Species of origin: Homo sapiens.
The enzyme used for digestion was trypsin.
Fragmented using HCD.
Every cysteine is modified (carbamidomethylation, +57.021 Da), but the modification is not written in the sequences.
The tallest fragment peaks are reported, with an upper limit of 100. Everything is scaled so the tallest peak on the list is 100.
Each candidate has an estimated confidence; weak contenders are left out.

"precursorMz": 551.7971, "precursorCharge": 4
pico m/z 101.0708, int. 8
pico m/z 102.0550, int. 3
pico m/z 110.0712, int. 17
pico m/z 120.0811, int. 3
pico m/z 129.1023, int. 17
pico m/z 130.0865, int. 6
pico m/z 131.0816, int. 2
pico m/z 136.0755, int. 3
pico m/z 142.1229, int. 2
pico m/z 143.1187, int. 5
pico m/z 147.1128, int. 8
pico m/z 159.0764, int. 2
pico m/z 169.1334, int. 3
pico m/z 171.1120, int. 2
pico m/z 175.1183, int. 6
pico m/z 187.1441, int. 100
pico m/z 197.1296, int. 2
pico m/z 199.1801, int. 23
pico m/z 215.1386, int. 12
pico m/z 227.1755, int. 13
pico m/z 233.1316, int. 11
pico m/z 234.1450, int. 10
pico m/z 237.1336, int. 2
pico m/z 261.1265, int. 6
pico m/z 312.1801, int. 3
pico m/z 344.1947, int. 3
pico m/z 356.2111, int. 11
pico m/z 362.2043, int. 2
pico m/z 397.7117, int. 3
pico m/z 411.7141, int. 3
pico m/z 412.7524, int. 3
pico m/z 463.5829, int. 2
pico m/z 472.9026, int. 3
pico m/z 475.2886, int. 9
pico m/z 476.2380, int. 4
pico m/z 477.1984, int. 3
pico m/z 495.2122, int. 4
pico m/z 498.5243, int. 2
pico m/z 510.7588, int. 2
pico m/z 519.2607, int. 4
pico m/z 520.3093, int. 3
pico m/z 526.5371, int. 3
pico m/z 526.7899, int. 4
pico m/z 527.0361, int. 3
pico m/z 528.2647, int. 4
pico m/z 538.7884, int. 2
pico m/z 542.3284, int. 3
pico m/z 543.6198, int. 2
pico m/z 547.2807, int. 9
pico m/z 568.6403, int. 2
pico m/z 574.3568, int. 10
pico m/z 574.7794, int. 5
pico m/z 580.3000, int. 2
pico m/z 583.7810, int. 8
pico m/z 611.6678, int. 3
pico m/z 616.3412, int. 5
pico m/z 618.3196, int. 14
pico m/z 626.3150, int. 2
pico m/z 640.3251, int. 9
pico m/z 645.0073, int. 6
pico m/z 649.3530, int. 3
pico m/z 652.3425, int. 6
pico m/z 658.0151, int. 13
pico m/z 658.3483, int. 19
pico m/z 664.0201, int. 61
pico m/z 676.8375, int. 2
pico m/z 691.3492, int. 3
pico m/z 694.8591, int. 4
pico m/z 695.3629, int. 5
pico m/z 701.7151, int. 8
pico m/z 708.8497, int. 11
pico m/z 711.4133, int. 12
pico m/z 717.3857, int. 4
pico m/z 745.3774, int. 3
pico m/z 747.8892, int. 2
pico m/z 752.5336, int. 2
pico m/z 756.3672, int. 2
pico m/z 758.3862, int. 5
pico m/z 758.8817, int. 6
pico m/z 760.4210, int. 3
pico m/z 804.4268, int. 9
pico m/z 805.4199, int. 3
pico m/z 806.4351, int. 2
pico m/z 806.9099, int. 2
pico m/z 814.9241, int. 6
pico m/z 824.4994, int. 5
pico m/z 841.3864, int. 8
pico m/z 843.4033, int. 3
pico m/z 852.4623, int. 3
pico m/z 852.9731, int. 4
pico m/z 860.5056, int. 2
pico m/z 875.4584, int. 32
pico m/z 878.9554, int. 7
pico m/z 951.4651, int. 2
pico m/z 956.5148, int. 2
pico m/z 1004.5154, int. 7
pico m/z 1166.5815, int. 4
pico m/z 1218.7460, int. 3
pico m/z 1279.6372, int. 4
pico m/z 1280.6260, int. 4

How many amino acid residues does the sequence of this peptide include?
It contains 19 residues.

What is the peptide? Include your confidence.
#1 TLGTQHRELESQLHVLQSK, probability 99%

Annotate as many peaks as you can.
| m/z | ion |
|---|---|
| 147.1128 | y1 |
| 234.1450 | y2 |
| 362.2043 | y3 |
| 475.2886 | y4 |
| 574.3568 | y5 |
| 711.4133 | y6 |
| 356.2111 | y6 2+ |
| 824.4994 | y7 |
| 412.7524 | y7 2+ |
| 852.4623 | y14 2+ |
| 568.6403 | y14 3+ |
| 645.0073 | y16 3+ |
| 664.0201 | y17 3+ |
| 701.7151 | y18 3+ |
| 526.5371 | y18 4+ |
| 215.1386 | b2 |
| 397.7117 | b7 2+ |
| 129.1023 | y1-H2O |
| 130.0865 | y1-NH3 |
| 344.1947 | y3-H2O |
| 197.1296 | b2-H2O |
| 806.9099 | b14-H2O 2+ |
| 187.1441 | a2 |
| 131.0816 | GT-CO internal |
| 143.1187 | LG-CO internal |
| 159.0764 | GT internal |
| 171.1120 | LG internal |
| 237.1336 | HV internal |
| 101.0708 | imm. Q |
| 102.0550 | imm. E |
| 110.0712 | imm. H |
| 526.7899 | y18 4+ M+1 |
| 527.0361 | y18 4+ M+2 |